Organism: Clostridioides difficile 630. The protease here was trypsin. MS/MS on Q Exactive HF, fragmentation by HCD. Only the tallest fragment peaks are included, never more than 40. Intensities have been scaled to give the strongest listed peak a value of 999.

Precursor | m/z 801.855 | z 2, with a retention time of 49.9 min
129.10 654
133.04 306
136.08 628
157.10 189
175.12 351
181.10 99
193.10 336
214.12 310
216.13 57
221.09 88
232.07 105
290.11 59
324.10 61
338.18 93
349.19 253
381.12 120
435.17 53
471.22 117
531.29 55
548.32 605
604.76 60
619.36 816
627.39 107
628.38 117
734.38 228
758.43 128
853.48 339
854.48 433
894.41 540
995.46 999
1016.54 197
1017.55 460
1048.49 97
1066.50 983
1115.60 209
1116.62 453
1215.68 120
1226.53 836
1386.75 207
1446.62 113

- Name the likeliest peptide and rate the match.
  GVGYC[+57.0215]ATC[+57.0215]DAPLYR, 99%

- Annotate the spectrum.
  y8 = 995.46; y9 = 1066.50; y10 = 1226.53; y5 = 619.36; a2 = 129.10; Imm-Y = 136.08; y4 = 548.32; y7 = 894.41; y1 = 175.12; internal-GY-CO = 193.10; b3 = 214.12; Imm-C(cam) = 133.04; y6 = 734.38; b2 = 157.10; internal-GYC[+57.0215] = 381.12; y12 = 1446.62; internal-C[+57.0215]A = 232.07; y9-H2O = 1048.49; y2 = 338.18; internal-GY = 221.09; internal-YC[+57.0215] = 324.10; y10-H2O^2 = 604.76; y4-NH3 = 531.29
Another precursor seems to contribute: SKGNVVYPEPIIER (2+, m/z 800.94): b2 = 216.13; y5 = 627.39; y7 = 853.48; y8 = 1016.54; y9 = 1115.60